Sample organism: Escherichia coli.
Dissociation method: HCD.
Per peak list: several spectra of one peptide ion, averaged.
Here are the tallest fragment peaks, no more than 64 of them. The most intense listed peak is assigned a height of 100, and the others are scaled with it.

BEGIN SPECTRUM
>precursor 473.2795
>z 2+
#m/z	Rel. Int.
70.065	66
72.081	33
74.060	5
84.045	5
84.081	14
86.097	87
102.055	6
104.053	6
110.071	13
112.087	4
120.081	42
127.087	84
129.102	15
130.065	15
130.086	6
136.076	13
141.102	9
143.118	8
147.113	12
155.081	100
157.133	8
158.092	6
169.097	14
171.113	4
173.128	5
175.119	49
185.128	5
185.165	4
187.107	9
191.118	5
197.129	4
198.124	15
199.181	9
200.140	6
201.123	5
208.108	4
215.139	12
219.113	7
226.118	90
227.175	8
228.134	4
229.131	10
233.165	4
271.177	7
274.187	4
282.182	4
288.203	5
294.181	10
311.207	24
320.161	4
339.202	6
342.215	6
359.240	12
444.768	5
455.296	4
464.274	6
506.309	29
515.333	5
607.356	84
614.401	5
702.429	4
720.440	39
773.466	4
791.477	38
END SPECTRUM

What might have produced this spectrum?
1. GPALTFALR (99%)

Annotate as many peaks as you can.
175.119 = y1+; 288.203 = y2+; 359.240 = y3+; 506.309 = y4+; 607.356 = y5+; 720.440 = y6+; 791.477 = y7+; 444.768 = y8++; 155.081 = b2+; 226.118 = b3+; 339.202 = b4+; 158.092 = y1-NH3+; 271.177 = y2-NH3+; 342.215 = y3-NH3+; 702.429 = y6-H2O+; 773.466 = y7-H2O+; 208.108 = b3-H2O+; 127.087 = a2+; 198.124 = a3+; 311.207 = a4+; 464.274 = parent-H2O++; 141.102 = internal PA-CO; 157.133 = internal AL-CO; 169.097 = internal PA; 185.128 = internal AL; 191.118 = internal FA-CO; 197.129 = internal LT-H2O; 215.139 = internal LT; 219.113 = internal FA; 282.182 = internal PAL; 320.161 = internal TFA; 70.065 = imm. P; 74.060 = imm. T; 86.097 = imm. L/I; 112.087 = imm. R-NH3; 120.081 = imm. F

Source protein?
D-tagatose-1,6-bisphosphate aldolase subunit KbaZ (kbaZ, P0C8K0), residues 286 to 294 (other genes whose proteins hold it: 1).

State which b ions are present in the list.
b2, b3 and b4.

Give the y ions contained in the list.
y1, y2, y3, y4, y5, y6, y7 and y8.